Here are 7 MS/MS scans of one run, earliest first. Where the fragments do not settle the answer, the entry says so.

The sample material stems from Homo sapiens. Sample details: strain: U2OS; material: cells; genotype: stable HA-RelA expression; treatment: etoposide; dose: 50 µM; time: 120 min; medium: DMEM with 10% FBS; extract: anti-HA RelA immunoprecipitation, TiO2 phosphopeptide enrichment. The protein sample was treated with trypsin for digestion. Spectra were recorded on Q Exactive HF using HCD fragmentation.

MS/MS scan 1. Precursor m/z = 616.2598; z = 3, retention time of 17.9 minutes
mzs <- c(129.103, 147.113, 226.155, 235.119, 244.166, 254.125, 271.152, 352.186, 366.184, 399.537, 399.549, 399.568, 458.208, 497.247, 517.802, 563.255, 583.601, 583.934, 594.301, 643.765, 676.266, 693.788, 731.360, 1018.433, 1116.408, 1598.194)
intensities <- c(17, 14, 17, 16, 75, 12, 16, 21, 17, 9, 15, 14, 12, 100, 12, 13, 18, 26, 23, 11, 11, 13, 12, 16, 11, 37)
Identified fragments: 129.103 is y1-H2O, 147.113 is y1, 226.155 is y2-H2O, 235.119 is int(PH), 244.166 is y2, 254.125 is b2-NH3, 271.152 is b2, 366.184 is b6^2, 458.208 is b8-H3PO4^2, 497.247 is b4, 583.601 is prec-H3PO4^3, 583.934 is prec-H3PO4^3 M+1, 594.301 is b5, 731.360 is b6, 1018.433 is y10-H3PO4, 1116.408 is y10
Interpretation: NRPEPHS[Phospho]DEN[Deamidated]GSTTPK [0.90]
Monoisotopic mass: 1845.7531 Da
Mass error: +2.4 ppm
Explained intensity: 72%
Cleavages seen: 6 of 15
Protein match: CCAAT/enhancer-binding protein zeta (CEBPZ, Q03701)

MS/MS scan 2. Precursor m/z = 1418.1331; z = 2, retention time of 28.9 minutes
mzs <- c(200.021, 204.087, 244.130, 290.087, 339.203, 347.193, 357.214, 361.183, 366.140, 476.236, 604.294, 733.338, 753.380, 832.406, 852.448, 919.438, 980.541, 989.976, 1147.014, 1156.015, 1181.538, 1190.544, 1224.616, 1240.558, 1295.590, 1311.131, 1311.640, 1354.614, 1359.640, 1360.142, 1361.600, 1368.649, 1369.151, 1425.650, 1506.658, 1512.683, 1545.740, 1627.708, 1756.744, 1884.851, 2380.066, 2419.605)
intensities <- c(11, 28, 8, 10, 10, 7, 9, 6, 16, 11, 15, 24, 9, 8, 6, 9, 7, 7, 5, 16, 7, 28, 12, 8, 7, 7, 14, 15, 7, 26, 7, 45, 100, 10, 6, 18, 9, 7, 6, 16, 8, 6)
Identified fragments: 244.130 is b2, 339.203 is b3-H2O, 347.193 is y3, 357.214 is b3, 476.236 is y4, 604.294 is y5, 733.338 is y6, 753.380 is b7-H3PO4, 832.406 is y7, 852.448 is b8-H3PO4, 919.438 is y8, 980.541 is b9-H3PO4, 1190.544 is b10-NH3, 1224.616 is b11-H3PO4, 1295.590 is b24-H3PO4^2, 1311.131 is y24-H3PO4^2, 1311.640 is b12-H3PO4, 1354.614 is y12, 1368.649 is prec-H3PO4^2, 1369.151 is prec-H3PO4^2 M+1, 1425.650 is y13, 1512.683 is y14, 1545.740 is b14-H3PO4, 1627.708 is y15, 1756.744 is y16, 1884.851 is y17, 2380.066 is y22-H3PO4
Interpretation: DKLPS[Phospho]TEVKEDSAYGSQSVEQEAEK via the M+1 peak [0.75]; or DKLPST[Phospho]EVKEDSAYGSQSVEQEAEK via the M+1 peak [0.25]
Protein match: Isoform 4 of Nuclear factor NF-kappa-B p100 subunit (NFKB2, Q00653-4)

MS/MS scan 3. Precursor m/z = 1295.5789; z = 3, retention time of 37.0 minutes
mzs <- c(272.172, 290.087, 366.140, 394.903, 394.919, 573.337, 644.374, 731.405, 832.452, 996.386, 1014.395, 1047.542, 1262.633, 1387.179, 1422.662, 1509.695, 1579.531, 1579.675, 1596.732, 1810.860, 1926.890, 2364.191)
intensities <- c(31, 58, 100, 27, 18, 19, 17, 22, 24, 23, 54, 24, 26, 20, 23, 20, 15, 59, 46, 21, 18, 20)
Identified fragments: 272.172 is y2, 573.337 is y5, 644.374 is y6, 731.405 is y7, 832.452 is y8, 1014.395 is b10-H2O, 1047.542 is y10, 1262.633 is y12, 1422.662 is y13, 1509.695 is y14, 1596.732 is y15, 1810.860 is y17
Interpretation: GSVSHSEC[Carbamidomethyl]STPPQS[Phospho]PLNIDTLSSC[Carbamidomethyl]SQSQTSASTLPR via the M+1 peak [0.25]; or GSVSHSEC[Carbamidomethyl]ST[Phospho]PPQSPLNIDTLSSC[Carbamidomethyl]SQSQTSASTLPR via the M+1 peak [0.15]; or GSVSHS[Phospho]EC[Carbamidomethyl]STPPQSPLNIDTLSSC[Carbamidomethyl]SQSQTSASTLPR via the M+1 peak [0.10]; or GSVS[Phospho]HSEC[Carbamidomethyl]STPPQSPLNIDTLSSC[Carbamidomethyl]SQSQTSASTLPR via the M+1 peak [0.10]

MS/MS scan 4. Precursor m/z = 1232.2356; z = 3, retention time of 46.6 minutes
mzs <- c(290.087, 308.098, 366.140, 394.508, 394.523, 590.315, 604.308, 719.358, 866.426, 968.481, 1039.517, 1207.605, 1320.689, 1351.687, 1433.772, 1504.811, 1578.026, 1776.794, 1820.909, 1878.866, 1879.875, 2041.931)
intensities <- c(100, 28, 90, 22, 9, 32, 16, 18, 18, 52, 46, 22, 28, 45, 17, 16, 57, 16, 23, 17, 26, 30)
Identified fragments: 590.315 is y5, 604.308 is b13^2, 719.358 is y6, 866.426 is y7, 968.481 is b10, 1039.517 is b11, 1207.605 is b13, 1320.689 is b14, 1433.772 is b15, 1504.811 is b16, 1820.909 is b19
Interpretation: DLGSGRPVADAPALLASNDPEQDEES[Phospho]LFESNIEK via the M+1 peak [0.75]; or DLGSGRPVADAPALLAS[Phospho]NDPEQDEESLFESNIEK via the M+1 peak [0.05]
Protein match: Zinc finger BED domain-containing protein 6 (ZBED6, P86452)

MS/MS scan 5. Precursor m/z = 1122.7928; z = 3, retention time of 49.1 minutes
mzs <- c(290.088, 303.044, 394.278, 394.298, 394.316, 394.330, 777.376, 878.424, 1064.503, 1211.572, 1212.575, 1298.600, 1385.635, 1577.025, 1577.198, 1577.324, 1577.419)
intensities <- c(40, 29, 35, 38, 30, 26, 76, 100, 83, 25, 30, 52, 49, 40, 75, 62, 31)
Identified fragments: 777.376 is y7, 878.424 is y8, 1064.503 is y9, 1211.572 is y10, 1212.575 is y10 M+1, 1298.600 is y11, 1385.635 is y12
Interpretation: EEAS[Phospho]NESGFWSADETSTASSFWTGEETSVR via the M+2 peak [0.20]; or EEASNES[Phospho]GFWSADETSTASSFWTGEETSVR via the M+2 peak [0.15]; or EEASNESGFWSADETS[Phospho]TASSFWTGEETSVR via the M+2 peak [0.10]; or EEASNESGFWS[Phospho]ADETSTASSFWTGEETSVR via the M+2 peak [0.10]

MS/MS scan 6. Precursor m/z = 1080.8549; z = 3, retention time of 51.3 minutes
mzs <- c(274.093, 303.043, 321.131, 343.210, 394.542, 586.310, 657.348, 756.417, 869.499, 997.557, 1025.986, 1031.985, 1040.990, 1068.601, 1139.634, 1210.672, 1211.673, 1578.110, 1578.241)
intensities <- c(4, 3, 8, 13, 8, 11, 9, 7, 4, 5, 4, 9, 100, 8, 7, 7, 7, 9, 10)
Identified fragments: 343.210 is y3, 586.310 is y5, 657.348 is y6, 756.417 is y7, 869.499 is y8, 997.557 is y9, 1068.601 is y10, 1139.634 is y11, 1210.672 is y12, 1211.673 is y12 M+1
Interpretation: TLDGEAGS[Phospho]PAGPDVLPTDGQAAAAQLVAGWPAR via the M+1 peak [0.70]; or T[Phospho]LDGEAGSPAGPDVLPTDGQAAAAQLVAGWPAR via the M+1 peak [0.10]; or TLDGEAGSPAGPDVLPT[Phospho]DGQAAAAQLVAGWPAR via the M+1 peak [0.10]
Protein match: Disabled homolog 2-interacting protein (DAB2IP, Q5VWQ8)

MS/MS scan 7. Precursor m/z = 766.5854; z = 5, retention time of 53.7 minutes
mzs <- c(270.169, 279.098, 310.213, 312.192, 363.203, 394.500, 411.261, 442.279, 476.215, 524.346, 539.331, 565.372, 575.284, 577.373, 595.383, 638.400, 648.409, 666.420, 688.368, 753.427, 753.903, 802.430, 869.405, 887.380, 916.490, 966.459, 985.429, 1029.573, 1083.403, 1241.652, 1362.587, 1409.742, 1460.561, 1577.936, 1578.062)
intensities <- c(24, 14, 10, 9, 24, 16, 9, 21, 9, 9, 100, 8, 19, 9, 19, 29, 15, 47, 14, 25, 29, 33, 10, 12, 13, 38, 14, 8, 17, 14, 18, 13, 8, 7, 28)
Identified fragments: 270.169 is y5^2, 279.098 is int(YD), 310.213 is int(PLV), 312.192 is b3, 363.203 is int(APPP), 411.261 is b4, 442.279 is y4, 524.346 is b5, 539.331 is y5, 565.372 is int(PLVLAA), 575.284 is int(PPPAPD), 577.373 is b6-H2O, 595.383 is b6, 638.400 is y6, 648.409 is b7-H2O, 666.420 is b7, 753.427 is y7, 753.903 is y14^2, 802.430 is y15^2, 916.490 is y8, 1029.573 is y9, 1241.652 is y11, 1409.742 is y13
Interpretation: TPLVLAAPPPDS[Phospho]PPAEDVYDVPPPAPDLYDVPPGLR via the M+1 peak [0.75]; or TPLVLAAPPPDSPPAEDVY[Phospho]DVPPPAPDLYDVPPGLR via the M+1 peak [0.15]
Protein match: Breast cancer anti-estrogen resistance protein 1 (BCAR1, P56945)